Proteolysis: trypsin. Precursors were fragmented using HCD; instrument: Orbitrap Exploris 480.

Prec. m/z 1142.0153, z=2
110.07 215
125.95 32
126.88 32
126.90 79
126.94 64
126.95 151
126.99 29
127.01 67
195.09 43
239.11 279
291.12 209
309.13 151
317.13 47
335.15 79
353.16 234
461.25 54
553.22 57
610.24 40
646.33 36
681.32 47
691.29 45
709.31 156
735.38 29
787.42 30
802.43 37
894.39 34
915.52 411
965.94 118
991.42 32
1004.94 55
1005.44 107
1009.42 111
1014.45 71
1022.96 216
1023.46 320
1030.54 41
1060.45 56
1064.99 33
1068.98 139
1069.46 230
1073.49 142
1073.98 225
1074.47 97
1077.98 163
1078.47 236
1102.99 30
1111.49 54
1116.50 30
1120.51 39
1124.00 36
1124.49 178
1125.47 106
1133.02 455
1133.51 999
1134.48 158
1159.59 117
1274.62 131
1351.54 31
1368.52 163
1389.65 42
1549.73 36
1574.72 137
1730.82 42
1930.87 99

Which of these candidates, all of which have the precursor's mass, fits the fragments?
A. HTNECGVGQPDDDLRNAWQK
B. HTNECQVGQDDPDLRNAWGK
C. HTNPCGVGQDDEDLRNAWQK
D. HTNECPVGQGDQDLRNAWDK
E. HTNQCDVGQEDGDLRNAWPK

Choice C, HTNPCGVGQDDEDLRNAWQK. Matched b and y ions per candidate: 14 for A, 8 for B, 24 for C, 7 for D and 7 for E.

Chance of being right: 0.99
Ion assignments:
m/z 1133.51: p-NH3++
m/z 1133.02: p-H2O++
m/z 915.52: y7
m/z 1023.46: y18++ isotope
m/z 239.11: b2
m/z 353.16: b3
m/z 1073.98: y19++ isotope
m/z 1022.96: y18++
m/z 110.07: imm H
m/z 1368.52: b13
m/z 709.31: b7
m/z 1073.49: y19++
m/z 1068.98: b19++
m/z 1574.72: y13
m/z 1274.62: y10
m/z 965.94: y17++
m/z 1159.59: y9
m/z 1009.42: b10
m/z 1005.44: b18++ isotope
m/z 1930.87: y17
m/z 335.15: b3-H2O
m/z 1014.45: y18-NH3++
m/z 553.22: b5
m/z 1060.45: b19-NH3++
m/z 1004.94: b18++
m/z 461.25: y3
m/z 681.32: a7
m/z 691.29: b7-H2O
m/z 1730.82: y15
m/z 1389.65: y11
m/z 1030.54: y8
m/z 610.24: b6
m/z 802.43: y6
m/z 646.33: y5
m/z 894.39: b9
m/z 1064.99: y19-NH3++